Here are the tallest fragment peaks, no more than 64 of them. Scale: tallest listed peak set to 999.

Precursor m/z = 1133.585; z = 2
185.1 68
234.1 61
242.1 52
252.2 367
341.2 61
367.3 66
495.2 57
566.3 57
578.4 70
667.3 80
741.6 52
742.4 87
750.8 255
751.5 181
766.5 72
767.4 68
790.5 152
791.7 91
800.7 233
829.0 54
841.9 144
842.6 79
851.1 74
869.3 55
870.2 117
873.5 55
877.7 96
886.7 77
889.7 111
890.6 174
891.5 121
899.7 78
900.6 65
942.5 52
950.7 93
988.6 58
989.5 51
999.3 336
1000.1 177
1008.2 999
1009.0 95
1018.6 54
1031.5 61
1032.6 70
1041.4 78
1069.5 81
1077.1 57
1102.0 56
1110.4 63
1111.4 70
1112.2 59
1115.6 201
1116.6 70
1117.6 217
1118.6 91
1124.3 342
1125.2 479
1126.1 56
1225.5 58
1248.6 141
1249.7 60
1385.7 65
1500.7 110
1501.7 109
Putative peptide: QLVAR[+10.0083]PDVVEMHDVTAQDPK[+8.0142]
Match probability: 98%
Competing matches: none
Mods: a heavy SILAC label on R5 and a heavy SILAC label on K20; Molecular formula: C84[13C]12H158N22[15N]6O32S; From protein: Splicing factor 3B subunit 2 (SF3B2, Q13435); Residues: 467-486; Precursor neutral mass: 2265.155 Da; Residues the ladder does not order: A4-R5, P6-D7, P19-K20
Fragment assignments:
b18++: 1008.2
y2+: 252.2
p-H2O++: 1124.3
b13++: 750.8
b14++: 800.7
b10+: 1117.6
b7+: 790.5
b11+: 1248.6
b13+: 1500.7
b13+ 13C: 1501.7
b17++: 950.7
b10+ 13C: 1118.6
b7+ 13C: 791.7
y19++: 1069.5
y6+: 667.3
y7+: 766.5
b5+: 578.4
y3+: 367.3
b12+: 1385.7
y2-H2O+: 234.1
b3+: 341.2
b11+ 13C: 1249.7
b9+: 988.6
y5+: 566.3
y4+: 495.2
y9+: 1018.6
b2+: 242.1

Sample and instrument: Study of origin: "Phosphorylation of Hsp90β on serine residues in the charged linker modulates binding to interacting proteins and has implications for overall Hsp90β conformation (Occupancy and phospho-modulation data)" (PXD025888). Organism of origin: Homo sapiens. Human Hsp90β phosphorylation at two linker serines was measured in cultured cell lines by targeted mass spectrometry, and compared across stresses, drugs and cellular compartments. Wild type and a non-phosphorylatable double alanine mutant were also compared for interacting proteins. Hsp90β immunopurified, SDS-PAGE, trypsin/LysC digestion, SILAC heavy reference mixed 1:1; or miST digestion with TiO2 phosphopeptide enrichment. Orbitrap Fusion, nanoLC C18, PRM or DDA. Data acquired on Orbitrap Fusion. MS2 resolution: low (0.5 m/z tolerance).